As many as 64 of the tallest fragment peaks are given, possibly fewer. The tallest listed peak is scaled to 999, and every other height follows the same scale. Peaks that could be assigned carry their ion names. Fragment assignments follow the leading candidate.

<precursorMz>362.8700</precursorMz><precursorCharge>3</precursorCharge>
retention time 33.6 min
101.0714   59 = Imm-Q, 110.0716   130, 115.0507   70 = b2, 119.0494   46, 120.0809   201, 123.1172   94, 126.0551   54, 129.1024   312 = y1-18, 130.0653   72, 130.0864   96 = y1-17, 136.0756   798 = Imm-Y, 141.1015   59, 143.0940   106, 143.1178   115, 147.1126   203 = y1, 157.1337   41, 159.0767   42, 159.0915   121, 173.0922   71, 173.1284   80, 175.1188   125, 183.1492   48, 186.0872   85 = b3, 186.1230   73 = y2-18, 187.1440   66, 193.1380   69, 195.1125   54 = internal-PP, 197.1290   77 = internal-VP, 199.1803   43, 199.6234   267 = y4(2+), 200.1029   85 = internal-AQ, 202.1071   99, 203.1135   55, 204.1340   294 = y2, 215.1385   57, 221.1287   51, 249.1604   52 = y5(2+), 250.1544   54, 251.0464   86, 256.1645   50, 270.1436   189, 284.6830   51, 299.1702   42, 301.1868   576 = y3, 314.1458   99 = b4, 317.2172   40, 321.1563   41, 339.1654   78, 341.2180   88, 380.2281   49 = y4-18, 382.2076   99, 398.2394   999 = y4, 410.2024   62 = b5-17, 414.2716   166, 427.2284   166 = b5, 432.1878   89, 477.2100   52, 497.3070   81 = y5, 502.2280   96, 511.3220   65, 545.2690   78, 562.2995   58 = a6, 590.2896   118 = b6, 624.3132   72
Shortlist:
1. GGAQLYVPPGK (99%)
Modifications: none; Formula: C50H79N13O14; Theoretical neutral mass: 1085.5869 Da; Bond coverage: 9 of 10; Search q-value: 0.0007; Precursor neutral mass: 1085.588 Da; Stretches of unproven order: none

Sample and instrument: Organism: Arabidopsis thaliana. Urea lysis, filter-aided trypsin digestion, K-ε-GG immunoaffinity enrichment of ubiquitinated peptides, label-free; EASY-nLC 1200 C18 115 min gradient, Q Exactive Plus, data-dependent TOP15. The sample: material: seedling; treatment: dexamethasone (DEX); dose: 10 uM; time: 6 h; medium: Murashige and Skoog medium; extract: ubiquitin remnant (K-ε-GG) peptide immunoprecipitation. Protease used: trypsin. MS instrument: Q Exactive Plus | fragmentation: HCD.